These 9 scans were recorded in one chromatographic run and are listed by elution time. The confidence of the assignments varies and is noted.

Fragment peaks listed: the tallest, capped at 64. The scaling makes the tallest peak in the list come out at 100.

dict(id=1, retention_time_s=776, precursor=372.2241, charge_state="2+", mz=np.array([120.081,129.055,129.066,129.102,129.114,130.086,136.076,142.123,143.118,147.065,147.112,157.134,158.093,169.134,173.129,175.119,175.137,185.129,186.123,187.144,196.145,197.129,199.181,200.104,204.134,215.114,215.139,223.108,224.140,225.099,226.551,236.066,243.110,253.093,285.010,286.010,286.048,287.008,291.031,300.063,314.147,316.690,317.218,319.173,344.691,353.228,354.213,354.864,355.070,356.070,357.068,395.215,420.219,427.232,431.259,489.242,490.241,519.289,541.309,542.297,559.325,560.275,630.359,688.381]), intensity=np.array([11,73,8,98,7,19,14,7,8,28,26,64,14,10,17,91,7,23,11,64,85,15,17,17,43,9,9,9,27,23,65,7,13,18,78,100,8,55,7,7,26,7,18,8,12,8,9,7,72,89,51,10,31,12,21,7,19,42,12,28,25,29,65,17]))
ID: LAQNIGK [strong]
Mods: none
Chemical formula: C32H58N10O10
Cleavages seen: 6 of 6
Labelled peaks: y1-H2O 129.102; y1-NH3 130.086; y1 147.112; a2 157.134; b2 185.129; y2-H2O 186.123; y2 204.134; y3 317.218; b4 427.232; y4 431.259; y5-NH3 542.297; y5 559.325; y6 630.359

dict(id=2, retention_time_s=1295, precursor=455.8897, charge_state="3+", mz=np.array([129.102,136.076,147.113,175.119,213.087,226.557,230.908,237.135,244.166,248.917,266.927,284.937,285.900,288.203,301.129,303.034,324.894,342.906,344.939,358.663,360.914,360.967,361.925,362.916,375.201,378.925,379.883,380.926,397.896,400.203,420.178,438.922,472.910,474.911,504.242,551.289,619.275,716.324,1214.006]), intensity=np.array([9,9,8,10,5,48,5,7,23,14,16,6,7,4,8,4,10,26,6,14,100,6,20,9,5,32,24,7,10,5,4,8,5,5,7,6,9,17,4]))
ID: VHYHLPDEAER [strong]
Mods: none
Chemical formula: C60H88N18O19
Cleavages seen: 7 of 10
Labelled peaks: imm. Y 136.076; y1 175.119; b2 237.135; y5-H2O^2 301.129; y6^2 358.663; y3 375.201; b3 400.203; y4 504.242; y5 619.275; y6 716.324

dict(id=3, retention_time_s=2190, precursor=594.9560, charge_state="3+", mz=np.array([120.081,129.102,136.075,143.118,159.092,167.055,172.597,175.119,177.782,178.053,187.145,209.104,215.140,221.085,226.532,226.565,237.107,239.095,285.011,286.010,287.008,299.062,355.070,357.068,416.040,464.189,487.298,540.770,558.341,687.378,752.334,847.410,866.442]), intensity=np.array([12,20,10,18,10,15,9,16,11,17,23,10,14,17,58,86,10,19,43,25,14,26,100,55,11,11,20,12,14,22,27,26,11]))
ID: AHEQSAQLAC(cam)EAAGAIR [strong]
Mods: carbamidomethylation on C10
Chemical formula: C72H119N25O26S
Cleavages seen: 7 of 16
Labelled peaks: y1 175.119; b2 209.104; y5 487.298; y6 558.341; y7 687.378; b7 752.334; y8 847.410

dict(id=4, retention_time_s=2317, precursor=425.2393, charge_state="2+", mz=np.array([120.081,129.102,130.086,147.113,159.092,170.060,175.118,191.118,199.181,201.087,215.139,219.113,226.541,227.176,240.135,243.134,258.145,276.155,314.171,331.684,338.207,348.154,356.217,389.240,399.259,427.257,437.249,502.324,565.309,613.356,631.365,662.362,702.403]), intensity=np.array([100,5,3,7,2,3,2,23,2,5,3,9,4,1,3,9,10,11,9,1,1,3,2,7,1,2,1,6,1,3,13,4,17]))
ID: FAELIEK [strong]
Mods: none
Chemical formula: C40H64N8O12
Cleavages seen: 6 of 6
Labelled peaks: imm. F 120.081; y1-H2O 129.102; y1-NH3 130.086; y1 147.113; a2 191.118; internal LI-CO 199.181; internal AE 201.087; internal EL-CO 215.139; b2 219.113; internal LI 227.176; internal EL 243.134; y2-H2O 258.145; y2 276.155; internal AEL 314.171; internal ELI-H2O 338.207; b3 348.154; internal ELI 356.217; y3 389.240; internal AELI 427.257; y4 502.324; y5-H2O 613.356; y5 631.365; y6 702.403

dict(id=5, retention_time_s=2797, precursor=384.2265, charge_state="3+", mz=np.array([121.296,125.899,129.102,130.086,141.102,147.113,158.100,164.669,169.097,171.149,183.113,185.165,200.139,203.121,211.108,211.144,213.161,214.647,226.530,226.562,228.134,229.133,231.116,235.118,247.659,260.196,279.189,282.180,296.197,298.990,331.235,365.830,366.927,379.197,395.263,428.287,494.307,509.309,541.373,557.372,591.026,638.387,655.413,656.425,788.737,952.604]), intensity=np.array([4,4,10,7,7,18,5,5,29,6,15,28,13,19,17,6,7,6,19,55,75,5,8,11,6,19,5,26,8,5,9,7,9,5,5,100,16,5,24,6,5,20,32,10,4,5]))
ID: MVVIVDPHLK [moderate]
Labelled peaks: y1-H2O 129.102; y1-NH3 130.086; y1 147.113; a2 203.121; b2 231.116; y4^2 247.659; y2 260.196; y4 494.307

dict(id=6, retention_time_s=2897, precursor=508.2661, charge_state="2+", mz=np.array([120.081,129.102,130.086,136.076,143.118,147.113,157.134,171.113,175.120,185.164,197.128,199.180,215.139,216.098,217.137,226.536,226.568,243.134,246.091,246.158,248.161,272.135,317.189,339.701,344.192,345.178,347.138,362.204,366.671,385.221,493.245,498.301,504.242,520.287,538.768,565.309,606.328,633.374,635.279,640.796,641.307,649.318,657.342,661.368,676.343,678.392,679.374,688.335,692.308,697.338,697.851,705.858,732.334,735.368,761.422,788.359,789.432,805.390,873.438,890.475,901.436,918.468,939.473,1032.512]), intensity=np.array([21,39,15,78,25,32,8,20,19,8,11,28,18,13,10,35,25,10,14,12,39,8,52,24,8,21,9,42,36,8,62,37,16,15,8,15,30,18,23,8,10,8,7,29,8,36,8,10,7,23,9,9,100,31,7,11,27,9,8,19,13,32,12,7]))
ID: GLIPMEEAR [strong]
Mods: none
Chemical formula: C43H74N12O14S
Cleavages seen: 6 of 8
Labelled peaks: a2 143.118; b2 171.113; y1 175.120; y2 246.158; y6^2 366.671; y4 504.242; y5 635.279; y6 732.334

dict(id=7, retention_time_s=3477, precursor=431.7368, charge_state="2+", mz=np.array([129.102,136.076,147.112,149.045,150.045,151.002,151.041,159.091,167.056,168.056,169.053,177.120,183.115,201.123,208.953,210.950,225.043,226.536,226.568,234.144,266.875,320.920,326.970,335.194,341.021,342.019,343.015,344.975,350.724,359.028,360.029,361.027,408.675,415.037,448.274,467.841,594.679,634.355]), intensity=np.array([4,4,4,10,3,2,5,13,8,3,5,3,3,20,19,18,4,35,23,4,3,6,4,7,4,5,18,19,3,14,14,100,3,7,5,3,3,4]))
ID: DLWLTSK [moderate]; alternatively DIWLTSK [very weak]
Labelled peaks (first sequence): y1-H2O 129.102; y1 147.112; imm. W 159.091; a2 201.123; y2 234.144; y3 335.194; y4 448.274; y5 634.355

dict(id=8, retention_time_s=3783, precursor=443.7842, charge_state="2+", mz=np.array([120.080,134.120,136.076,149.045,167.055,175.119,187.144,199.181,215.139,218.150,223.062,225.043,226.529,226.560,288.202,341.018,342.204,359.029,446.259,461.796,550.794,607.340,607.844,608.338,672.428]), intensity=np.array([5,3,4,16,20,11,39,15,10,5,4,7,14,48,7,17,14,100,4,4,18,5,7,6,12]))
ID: TLLLDIAK [weak]
Labelled peaks: a2 187.144; b2 215.139; y2 218.150; y4 446.259; y6 672.428

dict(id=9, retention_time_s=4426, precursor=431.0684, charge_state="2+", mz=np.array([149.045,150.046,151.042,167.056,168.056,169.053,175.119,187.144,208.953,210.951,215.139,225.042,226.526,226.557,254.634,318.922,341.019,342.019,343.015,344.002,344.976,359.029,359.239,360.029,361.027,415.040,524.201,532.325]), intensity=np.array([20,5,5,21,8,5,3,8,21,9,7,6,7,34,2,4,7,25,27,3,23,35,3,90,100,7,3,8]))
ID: no peptide assigned

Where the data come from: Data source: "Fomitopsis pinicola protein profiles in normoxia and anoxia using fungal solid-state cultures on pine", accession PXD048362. The specimen is from Fomitopsis pinicola. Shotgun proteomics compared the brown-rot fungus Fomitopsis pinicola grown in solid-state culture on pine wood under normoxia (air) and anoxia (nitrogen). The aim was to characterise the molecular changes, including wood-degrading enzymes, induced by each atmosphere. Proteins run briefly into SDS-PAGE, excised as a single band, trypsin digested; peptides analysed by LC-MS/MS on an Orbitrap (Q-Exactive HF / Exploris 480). Digestion: trypsin. Acquisition instrument: Orbitrap Exploris 480.